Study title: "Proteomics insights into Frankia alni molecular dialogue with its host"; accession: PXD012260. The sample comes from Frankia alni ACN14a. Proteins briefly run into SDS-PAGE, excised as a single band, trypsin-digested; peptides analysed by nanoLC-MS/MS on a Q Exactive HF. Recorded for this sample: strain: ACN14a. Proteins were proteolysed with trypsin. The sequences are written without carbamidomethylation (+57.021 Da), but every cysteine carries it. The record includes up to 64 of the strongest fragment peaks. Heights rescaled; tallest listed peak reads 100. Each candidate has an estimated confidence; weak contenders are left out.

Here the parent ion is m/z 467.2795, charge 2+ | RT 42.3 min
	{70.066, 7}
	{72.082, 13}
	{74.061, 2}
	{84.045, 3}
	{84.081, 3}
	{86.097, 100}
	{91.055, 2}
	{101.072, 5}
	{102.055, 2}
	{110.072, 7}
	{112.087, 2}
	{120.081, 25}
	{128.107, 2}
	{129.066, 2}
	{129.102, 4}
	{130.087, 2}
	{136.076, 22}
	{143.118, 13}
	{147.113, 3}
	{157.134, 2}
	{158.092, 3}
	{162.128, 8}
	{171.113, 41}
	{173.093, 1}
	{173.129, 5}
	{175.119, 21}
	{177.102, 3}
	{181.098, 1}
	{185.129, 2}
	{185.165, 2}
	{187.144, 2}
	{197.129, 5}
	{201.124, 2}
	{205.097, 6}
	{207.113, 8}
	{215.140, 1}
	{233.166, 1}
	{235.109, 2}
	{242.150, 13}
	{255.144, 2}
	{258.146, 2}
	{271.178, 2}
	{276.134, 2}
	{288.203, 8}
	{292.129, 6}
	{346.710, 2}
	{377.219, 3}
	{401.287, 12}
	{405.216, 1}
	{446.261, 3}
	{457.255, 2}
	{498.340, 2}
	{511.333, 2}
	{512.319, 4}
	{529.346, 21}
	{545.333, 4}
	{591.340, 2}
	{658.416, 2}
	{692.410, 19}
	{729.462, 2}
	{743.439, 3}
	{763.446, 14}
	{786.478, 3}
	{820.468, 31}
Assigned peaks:
175.119  y1+
288.203  y2+
401.287  y3+
529.346  y4+
692.410  y5+
346.710  y5++
763.446  y6+
820.468  y7+
171.113  b2+
242.150  b3+
405.216  b4+
158.092  y1-NH3+
271.178  y2-NH3+
511.333  y4-H2O+
512.319  y4-NH3+
143.118  a2+
377.219  a4+
129.066  int. GA
207.113  int. AY-CO
235.109  int. AY
292.129  int. YQ
84.045  immonium Q-NH3
86.097  immonium L/I
101.072  immonium Q
112.087  immonium R-NH3
136.076  immonium Y
Matches:
1. LGAYQLLR: secure
PTMs: none
Mass error: +0.1 ppm
Share of listed intensity explained: 72%
Backbone bonds with an ion: 7 of 7
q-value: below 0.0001
Source protein: SAM-dependent MTase RsmB/NOP-type domain-containing protein (FRAAL5224, Q0RF90)